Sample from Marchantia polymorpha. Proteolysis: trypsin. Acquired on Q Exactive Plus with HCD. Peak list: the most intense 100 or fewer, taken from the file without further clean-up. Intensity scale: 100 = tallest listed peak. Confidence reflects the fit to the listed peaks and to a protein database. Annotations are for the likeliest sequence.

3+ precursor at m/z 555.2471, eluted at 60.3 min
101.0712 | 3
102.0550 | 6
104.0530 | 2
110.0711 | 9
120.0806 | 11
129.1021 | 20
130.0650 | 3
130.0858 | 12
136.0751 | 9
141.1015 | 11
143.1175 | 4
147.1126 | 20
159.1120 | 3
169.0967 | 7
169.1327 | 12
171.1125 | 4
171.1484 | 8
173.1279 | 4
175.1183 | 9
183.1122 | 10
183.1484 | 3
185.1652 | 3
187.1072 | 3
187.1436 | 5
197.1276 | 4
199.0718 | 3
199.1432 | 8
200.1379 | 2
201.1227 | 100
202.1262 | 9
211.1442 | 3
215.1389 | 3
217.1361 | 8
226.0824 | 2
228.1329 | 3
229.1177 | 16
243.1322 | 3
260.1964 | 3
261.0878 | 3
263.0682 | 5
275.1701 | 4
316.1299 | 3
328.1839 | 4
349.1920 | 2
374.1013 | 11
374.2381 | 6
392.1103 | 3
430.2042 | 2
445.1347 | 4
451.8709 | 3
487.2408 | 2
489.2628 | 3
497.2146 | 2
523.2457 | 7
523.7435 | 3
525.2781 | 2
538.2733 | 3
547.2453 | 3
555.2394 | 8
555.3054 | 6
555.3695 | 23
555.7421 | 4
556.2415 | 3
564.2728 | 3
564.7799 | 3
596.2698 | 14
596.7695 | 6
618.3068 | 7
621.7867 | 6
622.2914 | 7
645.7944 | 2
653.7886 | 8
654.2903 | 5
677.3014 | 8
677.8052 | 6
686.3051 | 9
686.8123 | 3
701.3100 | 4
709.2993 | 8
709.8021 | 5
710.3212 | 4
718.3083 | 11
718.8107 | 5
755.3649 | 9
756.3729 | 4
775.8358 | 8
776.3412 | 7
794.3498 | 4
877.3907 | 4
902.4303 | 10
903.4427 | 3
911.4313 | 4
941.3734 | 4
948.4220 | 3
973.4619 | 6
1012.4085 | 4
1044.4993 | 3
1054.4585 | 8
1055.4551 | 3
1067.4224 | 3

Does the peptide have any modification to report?
Yes, this peptide has oxidation on M5.

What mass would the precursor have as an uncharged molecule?
Using (m/z − 1.00728) × 3, the mass is 1662.719 Da.

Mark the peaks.
* 147.1126 = y1
* 260.1964 = y2
* 374.2381 = y3
* 489.2628 = y4
* 618.3068 = y5
* 755.3649 = y6
* 902.4303 = y7
* 973.4619 = y8
* 487.2408 = y8(2+)
* 1044.4993 = y9
* 596.2698 = y10(2+)
* 653.7886 = y11(2+)
* 718.3083 = y12(2+)
* 229.1177 = b2
* 129.1021 = y1-H2O
* 130.0858 = y1-NH3
* 564.2728 = y10-CH4SO(2+)
* 621.7867 = y11-CH4SO(2+)
* 686.3051 = y12-CH4SO(2+)
* 709.2993 = y12-H2O(2+)
* 201.1227 = a2
* 200.1379 = NL-CO internal
* 215.1389 = LE-CO internal
* 228.1329 = NL internal
* 243.1322 = LE internal
* 263.0682 = DM(+15.99) internal
* 374.1013 = EDM(+15.99)-H2O internal
* 392.1103 = EDM(+15.99) internal
* 102.0550 = Imm-E
* 104.0530 = Imm-M
* 110.0711 = Imm-H
* 120.0806 = Imm-F
* 202.1262 = a2+i
* 564.7799 = y10-CH4SO(2+)+i
* 596.7695 = y10(2+)+i
* 622.2914 = y11-CH4SO(2+)+i
* 654.2903 = y11(2+)+i
* 686.8123 = y12-CH4SO(2+)+i
* 709.8021 = y12-H2O(2+)+i
* 718.8107 = y12(2+)+i
* 756.3729 = y6+i

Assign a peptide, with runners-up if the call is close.
DLEDM(+15.99)AAFHEDNLK (prob. 0.99)

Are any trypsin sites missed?
There are none.